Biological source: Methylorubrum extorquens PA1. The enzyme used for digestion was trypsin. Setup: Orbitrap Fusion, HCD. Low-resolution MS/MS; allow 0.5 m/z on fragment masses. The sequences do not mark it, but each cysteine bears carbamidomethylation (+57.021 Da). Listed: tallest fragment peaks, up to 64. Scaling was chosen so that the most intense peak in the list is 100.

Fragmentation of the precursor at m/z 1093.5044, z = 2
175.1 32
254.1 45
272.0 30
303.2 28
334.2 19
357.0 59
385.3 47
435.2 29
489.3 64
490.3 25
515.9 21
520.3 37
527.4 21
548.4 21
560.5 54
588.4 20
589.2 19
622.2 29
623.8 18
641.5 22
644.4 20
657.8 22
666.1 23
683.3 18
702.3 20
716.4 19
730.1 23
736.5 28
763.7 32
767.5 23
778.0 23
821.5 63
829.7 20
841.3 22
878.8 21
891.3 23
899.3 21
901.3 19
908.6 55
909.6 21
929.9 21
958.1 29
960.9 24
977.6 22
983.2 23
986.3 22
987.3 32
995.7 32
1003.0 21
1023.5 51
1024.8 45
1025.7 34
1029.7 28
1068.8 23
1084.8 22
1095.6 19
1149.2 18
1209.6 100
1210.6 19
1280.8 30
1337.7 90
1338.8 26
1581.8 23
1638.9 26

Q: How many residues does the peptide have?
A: Length: 22 residues.

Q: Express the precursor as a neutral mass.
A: 2184.994 Da [(m/z − 1.00728) × 2].

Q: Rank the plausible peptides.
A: LTGLYGDEGADADSGGFASVQR
Chance of being right: 99%

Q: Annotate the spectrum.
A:
ion	m/z
y1	175.1
b3-18	254.1
y2	303.2
b4	385.3
y4	489.3
y4 iso1	490.3
a5	520.3
b5	548.4
y5	560.5
b6-17	588.4
b7-18	702.3
y8	821.5
y9	908.6
y9 iso1	909.6
y19^2	958.1
b10	977.6
y10	1023.5
precursor-18^2	1084.8
y12	1209.6
y12 iso1	1210.6
y13	1280.8
y14	1337.7
y14 iso1	1338.8
y16	1581.8

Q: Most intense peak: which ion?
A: The signal at m/z 1209.6 corresponds to y12, namely the last 12 residues (DADSGGFASVQR), charge 1+.

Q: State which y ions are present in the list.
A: y1, y2, y4, y5, y8, y9, y10, y12, y13, y14, y16 and y19.

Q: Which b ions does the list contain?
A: b4, b5 and b10.

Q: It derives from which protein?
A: Acyl-CoA dehydrogenase (BK022_22685, A0A1S1P1A2), residues 243 to 264 (other genes whose proteins hold it: 2).